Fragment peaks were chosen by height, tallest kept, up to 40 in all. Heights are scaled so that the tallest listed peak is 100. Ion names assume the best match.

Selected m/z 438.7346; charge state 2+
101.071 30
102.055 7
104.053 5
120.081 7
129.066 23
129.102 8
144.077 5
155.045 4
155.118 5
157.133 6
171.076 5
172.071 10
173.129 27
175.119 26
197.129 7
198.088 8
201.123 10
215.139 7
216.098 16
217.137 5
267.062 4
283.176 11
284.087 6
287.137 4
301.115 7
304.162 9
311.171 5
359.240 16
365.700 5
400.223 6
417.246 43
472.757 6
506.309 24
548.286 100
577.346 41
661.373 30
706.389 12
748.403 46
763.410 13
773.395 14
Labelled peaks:
mz,ion
548.286,y4+
748.403,y6+
417.246,y3+
661.373,y5+
101.071,a2+
173.129,internal-SL-CO
175.119,y1+
129.066,b2+
216.098,b3+
201.123,internal-SL
304.162,y2+
198.088,b3-H2O+
102.055,Imm-E
400.223,y3-NH3+
311.171,b4-H2O+
104.053,Imm-M
365.700,y6-H2O++
287.137,y2-NH3+
Possible identities:
  GASLMLER, high
PTMs: none
Elemental formula: C36H65N11O12S
Intensity explained: 64%
Backbone bonds with an ion: 6 of 7
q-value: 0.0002
Taxon: Akkermansia muciniphila
Neutral mass: 875.455 Da
Residues whose order the peaks leave open: G1-A2

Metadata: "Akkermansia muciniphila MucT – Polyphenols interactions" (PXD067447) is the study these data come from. Origin (species): Akkermansia muciniphila ATCC BAA-835. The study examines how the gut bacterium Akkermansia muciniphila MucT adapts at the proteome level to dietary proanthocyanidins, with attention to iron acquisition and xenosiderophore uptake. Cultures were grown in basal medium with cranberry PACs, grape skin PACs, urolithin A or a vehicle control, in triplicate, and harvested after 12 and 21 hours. Recorded for this sample: strain: MucT (ATCC BAA-835); material: cells; medium: basal medium; treatment: vehicle control; time: 12 h. Proteins were subjected to digestion with trypsin. The mass spectrometer used was Orbitrap Exploris 480, with HCD as the fragmentation method.